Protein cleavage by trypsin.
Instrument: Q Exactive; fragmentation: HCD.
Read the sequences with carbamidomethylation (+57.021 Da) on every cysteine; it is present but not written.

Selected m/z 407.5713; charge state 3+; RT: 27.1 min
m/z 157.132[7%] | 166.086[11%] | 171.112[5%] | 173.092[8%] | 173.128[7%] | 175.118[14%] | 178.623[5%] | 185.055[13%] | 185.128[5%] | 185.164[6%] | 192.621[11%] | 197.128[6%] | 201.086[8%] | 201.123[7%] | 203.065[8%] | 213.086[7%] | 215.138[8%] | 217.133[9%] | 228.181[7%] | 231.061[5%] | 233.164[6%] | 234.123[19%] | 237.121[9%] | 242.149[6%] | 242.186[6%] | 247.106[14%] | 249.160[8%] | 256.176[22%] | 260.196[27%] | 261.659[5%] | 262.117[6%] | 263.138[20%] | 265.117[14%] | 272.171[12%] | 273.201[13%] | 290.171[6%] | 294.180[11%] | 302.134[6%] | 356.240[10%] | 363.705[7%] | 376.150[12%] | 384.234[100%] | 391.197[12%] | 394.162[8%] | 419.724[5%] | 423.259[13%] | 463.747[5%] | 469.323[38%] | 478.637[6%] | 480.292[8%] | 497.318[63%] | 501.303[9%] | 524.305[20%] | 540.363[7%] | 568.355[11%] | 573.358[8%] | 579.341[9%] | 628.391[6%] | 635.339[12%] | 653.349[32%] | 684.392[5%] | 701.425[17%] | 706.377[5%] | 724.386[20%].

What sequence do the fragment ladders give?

Since the precursor at m/z 407.5713 has charge 3+, its neutral mass is 1219.692 Da.

From the C-terminus, the y series, with water plus one proton (19.018) as its origin:
y2 260.196: +241.178 = possibly K + L/I
y3 423.259: +163.063 = Y
y4 524.305: +101.046 = T
y5 653.349: +129.044 = E
y6 724.386: +71.037 = A
The last y ion falls 496.31 short of MH+, which corresponds to a gap, not read here

b series | from N-terminus | start H+ (1.007):
b2 256.176: +255.169 = possibly R + V
b3 384.234: +128.058 = Q
b4 497.318: +113.084 = L/I
b5 568.355: +71.037 = A

What the steps support is <255.169>QLAETY<241.178>; they leave the rest open. L = Leu or Ile.

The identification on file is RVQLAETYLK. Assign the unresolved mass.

Gap 255.169 -> RV (255.170)
Gap 241.178 -> LK (241.179)
Calculated mass 1219.692 Da; observed 1219.692 Da.

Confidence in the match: 99%
Assigned peaks:
- int LA-28, 157.132
- int AE-28, 173.092
- int LA, 185.128
- b3(2+), 192.621
- int AE, 201.086
- a2, 228.181
- int TY-28, 237.121
- int QL, 242.149
- y2-18, 242.186
- int TY-18, 247.106
- b4(2+), 249.160
- b2, 256.176
- y2, 260.196
- int TY, 265.117
- int AET, 302.134
- a3, 356.240
- int ETY-18, 376.150
- b3, 384.234
- int ETY, 394.162
- y3, 423.259
- a4, 469.323
- b4-17, 480.292
- b4, 497.318
- y4, 524.305
- a5, 540.363
- b5, 568.355
- y5-18, 635.339
- y5, 653.349
- y6-18, 706.377
- y6, 724.386